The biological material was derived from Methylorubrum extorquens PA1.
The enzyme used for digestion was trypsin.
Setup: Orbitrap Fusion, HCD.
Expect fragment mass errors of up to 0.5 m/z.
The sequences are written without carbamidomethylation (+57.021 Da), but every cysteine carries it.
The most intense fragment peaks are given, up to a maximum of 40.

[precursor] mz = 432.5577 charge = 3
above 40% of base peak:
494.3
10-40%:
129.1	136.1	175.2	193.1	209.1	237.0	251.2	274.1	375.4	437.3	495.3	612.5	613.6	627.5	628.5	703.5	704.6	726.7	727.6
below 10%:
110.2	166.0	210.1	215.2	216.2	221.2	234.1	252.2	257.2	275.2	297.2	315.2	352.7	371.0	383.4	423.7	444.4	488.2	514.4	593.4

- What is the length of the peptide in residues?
  Peptide length = 12 residues.

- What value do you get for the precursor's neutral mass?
  Applying (m/z − 1.00728) × 3 yields 1294.651 Da.

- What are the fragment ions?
  175.2  y1
274.1  y2
437.3  y3
494.3  y4
593.4  y5
383.4  y7(2+)
216.2  b2
315.2  b3
444.4  b4
257.2  y2-17
514.4  b5-17
136.1  imm. Y
495.3  y4 13C

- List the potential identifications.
  SKVESGDVGYVR (prob. 0.99)

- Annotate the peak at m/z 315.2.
  Assignment for m/z 315.2: b3, i.e. the first 3 residues (SKV), charge 1+.